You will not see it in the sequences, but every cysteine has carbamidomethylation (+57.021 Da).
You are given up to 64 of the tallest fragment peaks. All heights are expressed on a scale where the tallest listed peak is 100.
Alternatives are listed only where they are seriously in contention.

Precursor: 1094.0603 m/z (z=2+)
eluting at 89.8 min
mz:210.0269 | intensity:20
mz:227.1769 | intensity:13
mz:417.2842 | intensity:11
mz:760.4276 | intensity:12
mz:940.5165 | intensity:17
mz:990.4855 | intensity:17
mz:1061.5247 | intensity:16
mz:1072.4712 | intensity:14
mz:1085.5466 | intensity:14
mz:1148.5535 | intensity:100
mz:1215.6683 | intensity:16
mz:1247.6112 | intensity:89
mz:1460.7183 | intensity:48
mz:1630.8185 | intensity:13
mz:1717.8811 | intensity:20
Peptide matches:
  IINESGLNVVSADDLDDAAKK (0.99)
Modified residues: none | Theoretical neutral mass: 2186.1067 Da | Precursor mass error: -0.3 ppm | Observed mass: 2186.106 Da | Order not fixed by the main ion series: N3-E4, G6-L7, N8-V9, L15-D17, A18-K21
Annotation:
mz:210.0269 | intensity:20 | assignment:unassigned
mz:227.1769 | intensity:13 | assignment:b2
mz:417.2842 | intensity:11 | assignment:y4
mz:760.4276 | intensity:12 | assignment:y7
mz:940.5165 | intensity:17 | assignment:b9
mz:990.4855 | intensity:17 | assignment:y9
mz:1061.5247 | intensity:16 | assignment:y10
mz:1072.4712 | intensity:14 | assignment:unassigned
mz:1085.5466 | intensity:14 | assignment:precursor-NH3(2+)
mz:1148.5535 | intensity:100 | assignment:y11
mz:1215.6683 | intensity:16 | assignment:unassigned
mz:1247.6112 | intensity:89 | assignment:y12
mz:1460.7183 | intensity:48 | assignment:y14
mz:1630.8185 | intensity:13 | assignment:y16
mz:1717.8811 | intensity:20 | assignment:y17

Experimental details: Protein digestion was performed with trypsin. The mass spectrometer was Q Exactive.